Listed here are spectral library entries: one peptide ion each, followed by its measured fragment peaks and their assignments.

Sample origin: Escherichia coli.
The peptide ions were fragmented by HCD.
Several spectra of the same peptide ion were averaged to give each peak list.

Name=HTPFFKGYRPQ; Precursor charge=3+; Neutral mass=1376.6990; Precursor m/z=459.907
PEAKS
101.07 : 4 "immonium Q"
110.07 : 53 "immonium H"
120.08 : 43 "immonium F"
127.09 : 4
129.10 : 100
138.06 : 6
166.10 : 7
173.13 : 5
175.12 : 5
187.15 : 6
195.09 : 8
199.18 : 16
209.09 : 4
211.12 : 6 "a2"
217.14 : 8 "int PF-CO"
239.12 : 36 "b2"
244.13 : 12 "y2"
245.13 : 12 "int PF"
276.17 : 6 "int FK"
366.20 : 4 "y6-NH3^2"
374.71 : 6 "y6^2"
377.20 : 7 "int GYR"
453.91 : 8 "parent-H2O^3"
465.23 : 7 "b4-H2O"
483.24 : 11 "b4"
563.30 : 8 "y4"
570.31 : 9 "y9^2"
580.32 : 9
581.34 : 6
584.30 : 5
603.30 : 4 "y5-NH3"
610.84 : 6
612.30 : 14 "b5-H2O"
620.32 : 81 "y5"
620.83 : 4 "y10^2"
629.34 : 11
630.31 : 4 "b5"
693.34 : 16
748.41 : 19 "y6"
895.48 : 10 "y7"
$$$$
Confidence: confident, 99%

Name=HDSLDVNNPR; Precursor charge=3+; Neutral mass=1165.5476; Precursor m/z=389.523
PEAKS
84.04 : 9
84.08 : 33
86.10 : 39 "immonium L/I"
87.06 : 44 "immonium N"
88.04 : 33 "immonium D"
110.07 : 90 "immonium H"
124.48 : 8
124.49 : 13
124.50 : 12
124.51 : 15
129.10 : 40
130.09 : 9
136.08 : 21
141.10 : 13
147.11 : 9
169.10 : 16
175.12 : 53 "y1"
176.58 : 34
187.11 : 10
235.12 : 13
253.09 : 77 "b2"
255.14 : 31 "y2-NH3"
272.17 : 68 "y2"
292.10 : 9
301.78 : 14
322.11 : 10 "b3-H2O"
340.12 : 34 "b3"
369.19 : 13 "y3-NH3"
386.21 : 36 "y3"
435.20 : 12 "b4-H2O"
449.23 : 8
453.21 : 25 "b4"
483.23 : 23 "y4-NH3"
484.27 : 9
500.26 : 80 "y4"
511.23 : 13
550.22 : 11 "b5-H2O"
568.24 : 100 "b5"
599.33 : 12 "y5"
667.30 : 8 "b6"
$$$$
Confidence: confident, 99%

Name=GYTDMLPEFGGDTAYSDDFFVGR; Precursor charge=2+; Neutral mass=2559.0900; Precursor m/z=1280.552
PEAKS
193.10 : 19 "a2"
199.11 : 11 "int PE-CO"
208.87 : 6
208.98 : 6
217.14 : 7
221.09 : 18 "b2"
227.10 : 21 "int PE"
231.11 : 7
232.14 : 16 "y2"
259.11 : 6
261.16 : 7
322.14 : 7 "b3"
331.21 : 8 "y3"
348.12 : 10 "int TDM"
360.16 : 8 "int DML"
374.17 : 8 "int PEF"
419.15 : 12 "b4-H2O"
437.17 : 18 "b4"
466.16 : 7
474.20 : 9
475.18 : 7
478.28 : 9 "y4"
492.21 : 18
505.23 : 16
540.21 : 6 "a5"
568.21 : 15 "b5"
603.24 : 9 "int PEFGGD"
625.35 : 48 "y5"
663.28 : 10 "b6-H2O"
681.29 : 11 "b6"
740.37 : 31 "y6"
942.43 : 16 "y8"
1105.49 : 16 "y9"
1176.53 : 11 "y10"
1277.58 : 29 "y11"
1449.63 : 10 "y13"
1506.65 : 31 "y14"
1653.72 : 20 "y15"
1879.82 : 100 "y17"
1992.91 : 7 "y18"
$$$$
Confidence: confident, 99%